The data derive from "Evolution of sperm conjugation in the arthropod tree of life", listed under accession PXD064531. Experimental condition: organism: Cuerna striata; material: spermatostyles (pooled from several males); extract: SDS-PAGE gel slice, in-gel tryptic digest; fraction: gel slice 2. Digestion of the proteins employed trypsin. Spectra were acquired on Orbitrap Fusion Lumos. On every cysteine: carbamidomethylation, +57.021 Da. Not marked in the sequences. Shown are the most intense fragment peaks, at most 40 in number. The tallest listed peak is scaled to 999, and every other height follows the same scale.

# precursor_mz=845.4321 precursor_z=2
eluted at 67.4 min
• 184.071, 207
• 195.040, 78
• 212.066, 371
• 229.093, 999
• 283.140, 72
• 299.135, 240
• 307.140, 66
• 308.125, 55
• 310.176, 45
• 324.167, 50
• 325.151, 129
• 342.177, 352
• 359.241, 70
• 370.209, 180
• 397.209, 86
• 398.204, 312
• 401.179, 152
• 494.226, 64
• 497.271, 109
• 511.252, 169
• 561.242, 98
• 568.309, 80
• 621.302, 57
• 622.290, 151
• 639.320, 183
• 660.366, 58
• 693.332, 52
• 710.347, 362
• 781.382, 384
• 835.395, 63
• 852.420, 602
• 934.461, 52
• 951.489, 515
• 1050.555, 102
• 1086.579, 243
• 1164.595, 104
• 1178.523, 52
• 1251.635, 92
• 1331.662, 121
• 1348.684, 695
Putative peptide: NNLPSNVVAAAQNSYK (very high, 99%)
Mods: none
Calculated mass: 1688.8482 Da
Precursor mass error: +0.9 ppm
Share of listed intensity explained: 82%
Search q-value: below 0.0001
Peak identities: 310.176 y2; 397.209 y3; 511.252 y4; 710.347 y6; 781.382 y7; 852.420 y8; 951.489 y9; 1050.555 y10; 1164.595 y11; 1251.635 y12; 1348.684 y13; 229.093 b2; 342.177 b3; 494.226 y4-NH3; 621.302 y5-H2O; 835.395 y8-NH3; 934.461 y9-NH3; 1331.662 y13-NH3; 212.066 b2-NH3; 324.167 b3-H2O; 325.151 b3-NH3; 622.290 b6-H2O; 299.135 internal PSN; 398.204 internal PSNV; 401.179 internal AQNS; 497.271 internal PSNVV; 568.309 internal PSNVVA